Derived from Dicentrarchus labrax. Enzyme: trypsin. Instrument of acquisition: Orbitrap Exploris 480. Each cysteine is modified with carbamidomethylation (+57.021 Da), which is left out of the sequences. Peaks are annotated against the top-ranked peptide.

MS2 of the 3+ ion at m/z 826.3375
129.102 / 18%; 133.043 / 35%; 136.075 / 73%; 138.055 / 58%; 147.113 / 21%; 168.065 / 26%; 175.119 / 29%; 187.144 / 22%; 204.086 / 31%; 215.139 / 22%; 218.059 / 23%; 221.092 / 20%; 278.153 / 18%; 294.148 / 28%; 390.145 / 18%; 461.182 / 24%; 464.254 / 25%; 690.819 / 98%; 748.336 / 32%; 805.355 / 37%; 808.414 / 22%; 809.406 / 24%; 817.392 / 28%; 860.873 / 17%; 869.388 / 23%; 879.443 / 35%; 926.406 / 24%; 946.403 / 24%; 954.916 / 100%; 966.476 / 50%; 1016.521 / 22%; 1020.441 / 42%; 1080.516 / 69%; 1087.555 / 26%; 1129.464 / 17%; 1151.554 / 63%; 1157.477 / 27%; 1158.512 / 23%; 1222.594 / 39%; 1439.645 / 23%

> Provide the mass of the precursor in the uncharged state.
2475.991 Da, obtained as 3 × (m/z − 1.00728).

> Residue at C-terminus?
That is arginine (R).

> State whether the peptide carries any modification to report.
Yes, the peptide has deamidation on N10.

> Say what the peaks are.
175.119 → y1 +R
690.819 → y10(2+)
748.336 → y11(2+) +N(+0.98)
805.355 → y12(2+) +N
869.388 → y13(2+) +Q
926.406 → y14(2+) +N
954.916 → y15(2+) +G
1020.441 → y16(2+) +M
1157.477 → y19(2+) +GGC
221.092 → b2 +YG
860.873 → y13-NH3(2+)
946.403 → y15-NH3(2+)
218.059 → internal GC
133.043 → imm(C(cam))
136.075 → imm(Y)

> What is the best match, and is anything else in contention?
YGGCMGNQNN(+0.98)FENERECLQR
Confidence: strong, 90%

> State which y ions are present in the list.
y1, y10, y11, y12, y13, y14, y15, y16 and y19.

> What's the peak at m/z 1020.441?
Assignment for m/z 1020.441: y16(2+), i.e. the last 16 residues (MGNQNNFENERECLQR), charge 2+.